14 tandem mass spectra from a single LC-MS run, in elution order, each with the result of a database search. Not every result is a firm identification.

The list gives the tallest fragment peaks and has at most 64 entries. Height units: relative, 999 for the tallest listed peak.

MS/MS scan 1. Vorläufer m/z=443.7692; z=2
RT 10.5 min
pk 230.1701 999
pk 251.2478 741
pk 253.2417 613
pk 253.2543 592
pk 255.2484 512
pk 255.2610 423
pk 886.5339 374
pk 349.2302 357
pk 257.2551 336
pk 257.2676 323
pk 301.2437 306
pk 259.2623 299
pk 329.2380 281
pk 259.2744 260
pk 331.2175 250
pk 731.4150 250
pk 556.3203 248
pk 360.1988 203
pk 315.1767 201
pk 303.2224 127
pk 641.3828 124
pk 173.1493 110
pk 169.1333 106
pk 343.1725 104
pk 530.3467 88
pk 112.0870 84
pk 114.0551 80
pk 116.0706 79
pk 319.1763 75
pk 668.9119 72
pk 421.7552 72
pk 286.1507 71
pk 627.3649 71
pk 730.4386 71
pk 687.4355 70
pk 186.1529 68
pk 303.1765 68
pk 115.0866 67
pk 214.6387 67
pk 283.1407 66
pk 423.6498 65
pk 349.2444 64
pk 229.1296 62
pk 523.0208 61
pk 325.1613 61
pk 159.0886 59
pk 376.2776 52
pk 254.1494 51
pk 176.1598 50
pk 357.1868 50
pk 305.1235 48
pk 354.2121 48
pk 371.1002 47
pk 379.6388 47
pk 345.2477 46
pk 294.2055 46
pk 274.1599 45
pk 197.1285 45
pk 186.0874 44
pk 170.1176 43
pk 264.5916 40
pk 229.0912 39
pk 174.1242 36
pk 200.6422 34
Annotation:
ion	m/z
R-NH3 immonium	112.0870
y2-NH3	229.1296
tag ion	230.1701
y3-NH3	286.1507
y3	303.1765
a1	303.2224
b1	331.2175
y4-NH3	343.1725
y4	360.1988
y6	556.3203
b5	641.3828
parent	886.5339
Suggested sequence: (tmt)-TPVGGAR
Confidence: fair

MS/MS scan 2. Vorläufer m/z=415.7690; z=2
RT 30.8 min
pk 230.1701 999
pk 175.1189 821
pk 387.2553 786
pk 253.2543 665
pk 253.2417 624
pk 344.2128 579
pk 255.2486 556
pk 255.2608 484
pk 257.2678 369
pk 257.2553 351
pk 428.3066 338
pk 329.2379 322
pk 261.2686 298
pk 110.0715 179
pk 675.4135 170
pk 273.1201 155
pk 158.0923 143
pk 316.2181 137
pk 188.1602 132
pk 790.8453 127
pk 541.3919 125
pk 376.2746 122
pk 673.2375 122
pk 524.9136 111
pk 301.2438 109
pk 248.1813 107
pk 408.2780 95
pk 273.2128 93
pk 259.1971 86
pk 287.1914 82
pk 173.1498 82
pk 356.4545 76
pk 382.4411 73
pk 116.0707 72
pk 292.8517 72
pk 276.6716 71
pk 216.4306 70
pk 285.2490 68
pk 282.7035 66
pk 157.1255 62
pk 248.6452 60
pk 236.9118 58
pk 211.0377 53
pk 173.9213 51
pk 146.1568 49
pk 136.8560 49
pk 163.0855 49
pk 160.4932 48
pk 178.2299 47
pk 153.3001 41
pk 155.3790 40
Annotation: no assignments
Suggested sequence: no peptide assigned

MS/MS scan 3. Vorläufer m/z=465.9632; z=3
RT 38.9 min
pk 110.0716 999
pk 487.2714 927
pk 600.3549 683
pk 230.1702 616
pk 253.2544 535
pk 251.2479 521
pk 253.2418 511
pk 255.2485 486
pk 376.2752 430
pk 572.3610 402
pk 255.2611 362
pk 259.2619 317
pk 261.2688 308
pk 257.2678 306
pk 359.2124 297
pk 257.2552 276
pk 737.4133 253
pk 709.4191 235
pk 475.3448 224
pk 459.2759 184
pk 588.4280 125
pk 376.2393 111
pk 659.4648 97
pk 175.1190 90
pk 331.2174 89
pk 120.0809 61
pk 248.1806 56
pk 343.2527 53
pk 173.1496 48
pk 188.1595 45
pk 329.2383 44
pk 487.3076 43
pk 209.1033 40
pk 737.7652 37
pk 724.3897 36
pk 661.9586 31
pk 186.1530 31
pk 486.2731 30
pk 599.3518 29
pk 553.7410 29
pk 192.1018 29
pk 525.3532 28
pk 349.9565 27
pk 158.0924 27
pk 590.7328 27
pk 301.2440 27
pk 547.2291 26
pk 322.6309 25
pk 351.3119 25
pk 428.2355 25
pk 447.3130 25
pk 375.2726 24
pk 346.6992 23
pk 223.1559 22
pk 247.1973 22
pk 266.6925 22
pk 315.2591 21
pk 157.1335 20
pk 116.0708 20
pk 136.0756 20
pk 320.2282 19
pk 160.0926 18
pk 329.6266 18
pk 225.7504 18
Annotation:
ion	m/z
H immonium	110.0716
internal-HA	209.1033
tag ion	230.1702
a1	331.2174
b1	359.2124
y1	376.2752
a2	459.2759
y2	475.3448
b2	487.2714
a3	572.3610
y3	588.4280
b3	600.3549
y4	659.4648
a4	709.4191
b4	737.4133
Suggested sequence: (tmt)-EQLHALVK(tmt)
Confidence: good
Chemical formula: C58[13C]8H112N14[15N]2O16 | Monoisotopic mass: 1394.8651 Da

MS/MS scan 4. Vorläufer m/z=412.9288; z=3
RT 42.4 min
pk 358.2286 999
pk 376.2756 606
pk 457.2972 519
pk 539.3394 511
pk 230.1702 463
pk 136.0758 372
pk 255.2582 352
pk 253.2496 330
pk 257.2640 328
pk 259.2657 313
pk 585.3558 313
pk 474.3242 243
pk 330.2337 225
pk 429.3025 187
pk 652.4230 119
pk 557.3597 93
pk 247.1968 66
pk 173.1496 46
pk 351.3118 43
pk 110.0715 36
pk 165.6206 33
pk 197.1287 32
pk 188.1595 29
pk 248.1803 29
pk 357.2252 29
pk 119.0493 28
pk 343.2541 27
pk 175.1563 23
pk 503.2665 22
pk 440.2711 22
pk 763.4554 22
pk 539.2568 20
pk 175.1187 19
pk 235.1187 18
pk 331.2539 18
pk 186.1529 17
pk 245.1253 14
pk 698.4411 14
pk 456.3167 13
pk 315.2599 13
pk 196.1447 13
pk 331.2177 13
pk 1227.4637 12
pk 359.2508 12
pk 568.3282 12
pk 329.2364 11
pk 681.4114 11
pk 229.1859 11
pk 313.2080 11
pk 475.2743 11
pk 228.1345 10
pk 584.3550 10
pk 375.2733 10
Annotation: no assignments
Suggested sequence: no confident match

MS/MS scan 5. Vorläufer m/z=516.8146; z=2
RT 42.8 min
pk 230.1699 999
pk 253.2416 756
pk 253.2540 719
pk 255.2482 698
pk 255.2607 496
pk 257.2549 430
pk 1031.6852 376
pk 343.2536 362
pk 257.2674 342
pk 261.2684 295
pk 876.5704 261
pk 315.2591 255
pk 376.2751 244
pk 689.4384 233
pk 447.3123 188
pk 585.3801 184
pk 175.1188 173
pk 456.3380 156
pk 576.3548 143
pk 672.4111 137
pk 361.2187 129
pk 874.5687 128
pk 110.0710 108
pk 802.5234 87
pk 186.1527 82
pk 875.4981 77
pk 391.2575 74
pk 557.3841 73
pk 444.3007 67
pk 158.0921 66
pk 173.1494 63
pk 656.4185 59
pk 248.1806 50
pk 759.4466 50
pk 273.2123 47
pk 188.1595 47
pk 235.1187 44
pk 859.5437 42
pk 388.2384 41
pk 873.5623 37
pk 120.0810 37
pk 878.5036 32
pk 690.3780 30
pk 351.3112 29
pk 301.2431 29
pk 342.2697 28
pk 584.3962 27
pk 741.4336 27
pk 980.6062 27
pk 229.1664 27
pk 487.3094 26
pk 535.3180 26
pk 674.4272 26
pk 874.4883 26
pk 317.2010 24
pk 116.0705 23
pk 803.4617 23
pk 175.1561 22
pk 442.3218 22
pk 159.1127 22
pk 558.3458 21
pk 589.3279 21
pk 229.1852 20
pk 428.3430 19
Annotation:
ion	m/z
y1-NH3	158.0921
y1	175.1188
tag ion	230.1699
a1	315.2591
b1	343.2536
y3	361.2187
b2	444.3007
b3	557.3841
y5	589.3279
b4	672.4111
y6	690.3780
b5-H2O	741.4336
b5	759.4466
Suggested sequence: (tmt)-LTIDSVR
Confidence: good
Chemical formula: C42[13C]4H82N11[15N]O14 | Monoisotopic mass: 1031.6178 Da | Taxon: Pisum sativum

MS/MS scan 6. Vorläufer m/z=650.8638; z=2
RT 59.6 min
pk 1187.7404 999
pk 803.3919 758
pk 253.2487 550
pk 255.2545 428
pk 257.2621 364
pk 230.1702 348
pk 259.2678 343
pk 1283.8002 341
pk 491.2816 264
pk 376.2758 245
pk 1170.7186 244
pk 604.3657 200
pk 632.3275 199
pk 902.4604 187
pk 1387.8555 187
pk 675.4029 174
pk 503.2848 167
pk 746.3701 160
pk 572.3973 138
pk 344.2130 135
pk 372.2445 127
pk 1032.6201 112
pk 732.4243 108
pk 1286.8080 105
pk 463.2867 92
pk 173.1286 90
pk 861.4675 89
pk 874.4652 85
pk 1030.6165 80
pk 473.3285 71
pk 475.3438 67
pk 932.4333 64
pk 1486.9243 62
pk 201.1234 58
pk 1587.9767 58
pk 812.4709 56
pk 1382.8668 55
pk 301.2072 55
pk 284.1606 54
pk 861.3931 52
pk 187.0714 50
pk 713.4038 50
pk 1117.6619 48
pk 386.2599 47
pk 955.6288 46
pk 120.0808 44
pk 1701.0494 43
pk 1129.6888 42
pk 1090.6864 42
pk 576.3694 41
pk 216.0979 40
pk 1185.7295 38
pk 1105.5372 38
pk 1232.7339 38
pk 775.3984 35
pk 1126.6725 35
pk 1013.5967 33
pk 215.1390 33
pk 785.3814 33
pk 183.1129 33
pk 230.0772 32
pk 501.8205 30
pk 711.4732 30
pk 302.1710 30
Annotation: no assignments
Suggested sequence: unassigned
Several fragments fit a peptide of similar m/z: (tmt)-AAMENGVLTVTVPK(tmt)EEVK(tmt), charge 4, m/z 651.38; its peaks: b2 372.2445, y1 376.2758, y2 475.3438, b3 503.2848, b4 632.3275, b5 746.3701, b6 803.3919, b7 902.4604, y5 1090.6864, y6 1187.7404, y7 1286.8080, y8 1387.8555, y9 1486.9243, y10 1587.9767, y11 1701.0494

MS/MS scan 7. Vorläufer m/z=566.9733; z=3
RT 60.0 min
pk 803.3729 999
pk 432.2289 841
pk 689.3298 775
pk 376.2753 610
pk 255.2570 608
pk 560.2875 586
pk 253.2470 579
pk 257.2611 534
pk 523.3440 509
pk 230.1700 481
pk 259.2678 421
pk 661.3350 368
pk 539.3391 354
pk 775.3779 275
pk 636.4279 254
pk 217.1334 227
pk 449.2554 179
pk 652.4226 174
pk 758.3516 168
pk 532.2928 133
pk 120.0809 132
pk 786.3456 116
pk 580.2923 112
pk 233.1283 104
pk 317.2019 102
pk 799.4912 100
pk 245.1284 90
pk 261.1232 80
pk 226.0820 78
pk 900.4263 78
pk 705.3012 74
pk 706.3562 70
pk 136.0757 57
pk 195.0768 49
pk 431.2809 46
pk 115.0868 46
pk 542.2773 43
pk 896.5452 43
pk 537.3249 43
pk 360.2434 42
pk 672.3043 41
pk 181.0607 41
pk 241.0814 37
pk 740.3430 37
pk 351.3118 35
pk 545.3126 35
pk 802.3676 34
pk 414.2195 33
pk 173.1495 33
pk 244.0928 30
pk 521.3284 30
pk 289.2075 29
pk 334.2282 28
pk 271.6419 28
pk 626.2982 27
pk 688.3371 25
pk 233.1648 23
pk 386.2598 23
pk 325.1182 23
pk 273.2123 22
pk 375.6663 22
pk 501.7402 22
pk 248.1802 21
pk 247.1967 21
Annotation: no assignments
Suggested sequence: not identified

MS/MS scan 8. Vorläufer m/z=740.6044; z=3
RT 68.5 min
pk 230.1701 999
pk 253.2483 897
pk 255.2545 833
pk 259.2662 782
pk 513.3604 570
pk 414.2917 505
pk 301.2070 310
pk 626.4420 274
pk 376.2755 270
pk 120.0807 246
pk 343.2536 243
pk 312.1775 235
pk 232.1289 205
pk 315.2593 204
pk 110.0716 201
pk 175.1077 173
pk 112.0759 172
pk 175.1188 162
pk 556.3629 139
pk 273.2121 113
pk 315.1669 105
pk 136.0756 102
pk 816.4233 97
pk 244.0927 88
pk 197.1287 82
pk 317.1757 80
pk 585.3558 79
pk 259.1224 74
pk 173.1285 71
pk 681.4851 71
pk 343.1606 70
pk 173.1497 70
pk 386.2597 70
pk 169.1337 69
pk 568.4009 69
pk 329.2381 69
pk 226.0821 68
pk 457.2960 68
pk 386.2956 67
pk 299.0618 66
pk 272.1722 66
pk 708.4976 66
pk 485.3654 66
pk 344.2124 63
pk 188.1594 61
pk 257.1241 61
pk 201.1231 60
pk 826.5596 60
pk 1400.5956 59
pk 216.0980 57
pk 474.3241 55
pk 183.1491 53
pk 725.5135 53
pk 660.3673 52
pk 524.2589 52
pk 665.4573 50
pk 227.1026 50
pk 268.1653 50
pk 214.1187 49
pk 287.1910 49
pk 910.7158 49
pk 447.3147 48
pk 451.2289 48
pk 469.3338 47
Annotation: no assignments
Suggested sequence: unidentified

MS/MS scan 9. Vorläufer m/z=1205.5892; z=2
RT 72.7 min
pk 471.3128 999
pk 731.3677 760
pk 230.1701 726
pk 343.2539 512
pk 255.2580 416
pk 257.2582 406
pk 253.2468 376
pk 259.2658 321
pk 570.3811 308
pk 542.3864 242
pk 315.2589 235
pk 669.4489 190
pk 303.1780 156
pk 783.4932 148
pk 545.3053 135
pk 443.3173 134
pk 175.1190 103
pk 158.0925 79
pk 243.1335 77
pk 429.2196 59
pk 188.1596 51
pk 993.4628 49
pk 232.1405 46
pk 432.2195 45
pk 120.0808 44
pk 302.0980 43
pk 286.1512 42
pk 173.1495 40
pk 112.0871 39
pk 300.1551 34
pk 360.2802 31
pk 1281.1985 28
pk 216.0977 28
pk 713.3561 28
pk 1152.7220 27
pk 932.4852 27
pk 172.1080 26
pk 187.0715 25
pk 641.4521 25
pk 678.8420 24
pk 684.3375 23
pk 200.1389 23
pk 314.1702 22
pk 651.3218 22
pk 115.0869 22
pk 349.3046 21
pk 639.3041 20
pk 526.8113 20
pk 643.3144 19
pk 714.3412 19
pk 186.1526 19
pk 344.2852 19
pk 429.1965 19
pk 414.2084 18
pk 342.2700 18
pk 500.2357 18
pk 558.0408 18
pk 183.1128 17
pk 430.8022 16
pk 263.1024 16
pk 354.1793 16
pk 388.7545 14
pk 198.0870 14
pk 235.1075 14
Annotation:
ion	m/z
R-NH3 immonium	112.0871
F immonium	120.0808
y1-NH3	158.0925
y1	175.1190
internal-GE	187.0715
internal-NT-H2O	198.0870
internal-NT	216.0977
tag ion	230.1701
y2	232.1405
internal-FD-CO	235.1075
internal-EL	243.1335
internal-FD	263.1024
y3-NH3	286.1512
internal-GEL	300.1551
internal-DGE	302.0980
y3	303.1780
internal-LEA	314.1702
a1	315.2589
b1	343.2539
y4-H2O	414.2084
internal-GELE	429.1965
y4	432.2195
a2	443.3173
b2	471.3128
a3	542.3864
y5	545.3053
b3	570.3811
a4	641.4521
b4	669.4489
y7-H2O	713.3561
y7-NH3	714.3412
y7	731.3677
b5	783.4932
b6	932.4852
y9	993.4628
Suggested sequence: [+229.1629]-LQVVNC[+45.9877]NGNTVFDGELEAGR
Confidence: good

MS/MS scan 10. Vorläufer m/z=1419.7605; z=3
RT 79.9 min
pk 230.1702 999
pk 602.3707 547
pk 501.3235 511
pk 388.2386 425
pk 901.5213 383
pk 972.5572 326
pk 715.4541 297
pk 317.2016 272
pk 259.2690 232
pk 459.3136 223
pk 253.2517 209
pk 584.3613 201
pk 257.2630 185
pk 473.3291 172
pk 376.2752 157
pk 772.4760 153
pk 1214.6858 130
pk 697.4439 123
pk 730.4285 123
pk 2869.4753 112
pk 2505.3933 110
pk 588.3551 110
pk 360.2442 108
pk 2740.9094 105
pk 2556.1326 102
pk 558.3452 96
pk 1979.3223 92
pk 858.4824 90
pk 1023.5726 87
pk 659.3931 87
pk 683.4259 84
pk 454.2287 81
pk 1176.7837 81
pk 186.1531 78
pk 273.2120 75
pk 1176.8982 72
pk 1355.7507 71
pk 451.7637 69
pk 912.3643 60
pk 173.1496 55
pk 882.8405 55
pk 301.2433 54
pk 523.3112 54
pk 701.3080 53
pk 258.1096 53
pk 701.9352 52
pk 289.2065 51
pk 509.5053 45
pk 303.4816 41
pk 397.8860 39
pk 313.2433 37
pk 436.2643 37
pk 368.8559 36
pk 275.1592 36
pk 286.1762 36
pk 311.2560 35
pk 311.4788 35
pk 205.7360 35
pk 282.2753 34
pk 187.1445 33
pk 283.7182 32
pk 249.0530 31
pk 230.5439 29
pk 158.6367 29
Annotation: no assignments
Suggested sequence: no confident match

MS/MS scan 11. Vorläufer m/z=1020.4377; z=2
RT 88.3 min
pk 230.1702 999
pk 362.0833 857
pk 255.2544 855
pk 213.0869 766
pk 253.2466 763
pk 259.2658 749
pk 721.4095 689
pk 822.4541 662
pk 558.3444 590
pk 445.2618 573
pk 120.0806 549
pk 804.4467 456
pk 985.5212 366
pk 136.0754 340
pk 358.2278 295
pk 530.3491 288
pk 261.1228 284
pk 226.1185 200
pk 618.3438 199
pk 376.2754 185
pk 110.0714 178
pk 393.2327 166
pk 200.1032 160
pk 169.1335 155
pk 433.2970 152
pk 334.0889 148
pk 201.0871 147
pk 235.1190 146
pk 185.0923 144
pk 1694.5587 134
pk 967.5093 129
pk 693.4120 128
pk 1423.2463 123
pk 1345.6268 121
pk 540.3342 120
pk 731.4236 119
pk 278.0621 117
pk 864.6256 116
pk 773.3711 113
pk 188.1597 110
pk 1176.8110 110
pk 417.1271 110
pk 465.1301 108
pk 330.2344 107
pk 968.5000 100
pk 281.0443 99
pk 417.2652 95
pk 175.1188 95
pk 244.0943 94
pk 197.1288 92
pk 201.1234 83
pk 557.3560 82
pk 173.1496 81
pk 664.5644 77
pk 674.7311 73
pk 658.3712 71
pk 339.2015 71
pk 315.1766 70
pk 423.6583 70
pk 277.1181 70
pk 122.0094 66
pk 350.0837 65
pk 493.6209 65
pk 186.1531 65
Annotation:
ion	m/z
Y immonium	136.0754
y2-H2O	200.1032
y2-NH3	201.0871
tag ion	230.1702
a1	330.2344
y3-NH3	350.0837
b1	358.2278
internal-PDC[+45.9877]	362.0833
a2	417.2652
b2	445.2618
a3	530.3491
b3-H2O	540.3342
b3	558.3444
a4	693.4120
b4	721.4095
b5-H2O	804.4467
b5	822.4541
b6-H2O	967.5093
b6-NH3	968.5000
b6	985.5212
Suggested sequence: [+229.1629]-QSIYTYPVPDC[+45.9877]MC[+45.9877]QA
Confidence: fair

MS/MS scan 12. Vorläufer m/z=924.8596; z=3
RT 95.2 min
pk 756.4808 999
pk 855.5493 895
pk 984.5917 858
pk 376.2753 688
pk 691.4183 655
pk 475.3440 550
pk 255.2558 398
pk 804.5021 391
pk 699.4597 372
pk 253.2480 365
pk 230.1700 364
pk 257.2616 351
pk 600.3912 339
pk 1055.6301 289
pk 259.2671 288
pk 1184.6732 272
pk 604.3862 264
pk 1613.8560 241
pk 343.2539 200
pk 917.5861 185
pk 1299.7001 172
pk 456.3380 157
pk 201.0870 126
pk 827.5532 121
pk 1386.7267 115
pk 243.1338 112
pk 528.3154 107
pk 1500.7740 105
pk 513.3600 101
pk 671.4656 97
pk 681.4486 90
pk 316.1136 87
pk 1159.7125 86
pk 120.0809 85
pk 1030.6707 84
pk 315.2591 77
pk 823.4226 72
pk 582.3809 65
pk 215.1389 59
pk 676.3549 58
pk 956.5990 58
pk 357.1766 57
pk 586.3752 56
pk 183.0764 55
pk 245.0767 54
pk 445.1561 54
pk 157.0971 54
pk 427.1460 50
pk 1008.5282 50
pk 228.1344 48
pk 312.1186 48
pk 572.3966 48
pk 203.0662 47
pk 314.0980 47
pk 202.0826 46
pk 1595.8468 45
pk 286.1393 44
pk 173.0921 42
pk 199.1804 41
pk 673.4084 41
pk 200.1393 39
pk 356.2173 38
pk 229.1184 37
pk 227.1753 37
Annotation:
ion	m/z
internal-VG	157.0971
internal-EA-CO	173.0921
internal-EA-H2O	183.0764
internal-LL-CO	199.1804
internal-NI-CO	200.1393
internal-EA	201.0870
internal-SN	202.0826
internal-DS	203.0662
internal-IE-CO	215.1389
internal-LL	227.1753
internal-NI	228.1344
internal-VE	229.1184
tag ion	230.1700
internal-IE	243.1338
internal-ED	245.0767
internal-GVE	286.1393
a1	315.2591
internal-AED	316.1136
b1	343.2539
internal-IEL	356.2173
internal-NIE	357.1766
y1	376.2753
internal-EAED	445.1561
b2	456.3380
y2	475.3440
b3	513.3600
a4	572.3966
b4-H2O	582.3809
y3-H2O	586.3752
b4	600.3912
y3	604.3862
a5	671.4656
y4-H2O	673.4084
b5-H2O	681.4486
y4	691.4183
b5	699.4597
b6	756.4808
y5	804.5021
a7	827.5532
b7	855.5493
y6	917.5861
a8	956.5990
b8	984.5917
y7	1030.6707
b9	1055.6301
y8	1159.7125
b10	1184.6732
b11	1299.7001
b12	1386.7267
b13	1500.7740
b14-H2O	1595.8468
b14	1613.8560
Suggested sequence: (tmt)-ILGSVGVEAEDSNIELLLSEVK(tmt)
Confidence: firm
Chemical formula: C117[13C]8H212N26[15N]2O41 | Monoisotopic mass: 2771.5574 Da | Taxon: Pisum sativum

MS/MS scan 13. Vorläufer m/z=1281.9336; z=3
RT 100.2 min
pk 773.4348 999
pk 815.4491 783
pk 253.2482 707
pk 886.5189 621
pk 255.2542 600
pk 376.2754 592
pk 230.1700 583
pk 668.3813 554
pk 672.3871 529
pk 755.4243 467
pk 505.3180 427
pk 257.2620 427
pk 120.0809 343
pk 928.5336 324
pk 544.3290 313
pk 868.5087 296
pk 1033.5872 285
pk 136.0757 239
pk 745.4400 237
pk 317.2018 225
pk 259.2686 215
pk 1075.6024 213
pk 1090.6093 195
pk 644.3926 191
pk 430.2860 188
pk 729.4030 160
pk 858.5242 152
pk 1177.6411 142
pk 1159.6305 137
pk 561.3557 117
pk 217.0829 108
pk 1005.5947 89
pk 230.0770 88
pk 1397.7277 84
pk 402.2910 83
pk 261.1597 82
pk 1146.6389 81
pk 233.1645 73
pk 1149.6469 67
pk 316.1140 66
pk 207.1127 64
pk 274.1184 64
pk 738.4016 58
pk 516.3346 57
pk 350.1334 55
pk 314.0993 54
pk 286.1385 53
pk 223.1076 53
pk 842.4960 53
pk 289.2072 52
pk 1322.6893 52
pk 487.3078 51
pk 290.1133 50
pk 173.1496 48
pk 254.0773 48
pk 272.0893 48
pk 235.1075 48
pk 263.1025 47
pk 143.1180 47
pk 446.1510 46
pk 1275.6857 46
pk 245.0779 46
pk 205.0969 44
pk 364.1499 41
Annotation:
ion	m/z
F immonium	120.0809
Y immonium	136.0757
internal-FG	205.0969
internal-SF-CO	207.1127
internal-DT	217.0829
internal-DN	230.0770
tag ion	230.1700
internal-IF-CO	233.1645
internal-SF	235.1075
internal-DE	245.0779
internal-IF	261.1597
internal-FD	263.1025
internal-GID	286.1385
a1	289.2072
internal-DEA	316.1140
b1	317.2018
internal-SFD	350.1334
internal-FDT	364.1499
y1	376.2754
a2	402.2910
b2	430.2860
internal-DTDN	446.1510
y2-H2O	487.3078
y2	505.3180
a3	516.3346
b3	544.3290
a4	644.3926
y3	668.3813
b4	672.3871
a5	745.4400
b5-H2O	755.4243
b5	773.4348
y4	815.4491
a6	858.5242
b6-H2O	868.5087
b6	886.5189
y5	928.5336
a7	1005.5947
b7	1033.5872
y6	1075.6024
b8	1090.6093
y7	1146.6389
a9	1149.6469
b9-H2O	1159.6305
b9	1177.6411
y8	1275.6857
b10-H2O	1322.6893
b11	1397.7277
Suggested sequence: [+229.1629]-SLNQTIFGSYGIDC[+45.9877]SFDTDNDEAFIFYEK[+229.1629]
Confidence: good
Taxon: Pisum sativum

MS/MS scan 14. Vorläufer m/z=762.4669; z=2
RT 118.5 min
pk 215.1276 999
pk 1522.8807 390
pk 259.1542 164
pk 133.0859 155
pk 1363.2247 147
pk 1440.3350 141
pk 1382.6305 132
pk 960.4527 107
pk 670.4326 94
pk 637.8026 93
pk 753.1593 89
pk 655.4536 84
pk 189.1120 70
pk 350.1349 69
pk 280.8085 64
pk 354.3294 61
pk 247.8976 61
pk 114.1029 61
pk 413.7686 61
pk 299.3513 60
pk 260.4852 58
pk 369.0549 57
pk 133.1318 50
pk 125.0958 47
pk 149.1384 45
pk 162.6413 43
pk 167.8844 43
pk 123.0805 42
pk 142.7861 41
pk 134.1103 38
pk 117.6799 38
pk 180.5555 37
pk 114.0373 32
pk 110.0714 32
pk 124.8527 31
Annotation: no assignments
Suggested sequence: not identified

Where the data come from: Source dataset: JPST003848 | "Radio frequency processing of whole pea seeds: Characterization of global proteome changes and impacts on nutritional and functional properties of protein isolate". The material is from Lathyrus oleraceus subsp. oleraceus. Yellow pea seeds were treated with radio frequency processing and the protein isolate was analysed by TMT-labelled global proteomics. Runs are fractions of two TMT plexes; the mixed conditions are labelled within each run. Protein digestion was performed with trypsin. Note that the instrument was Q Exactive.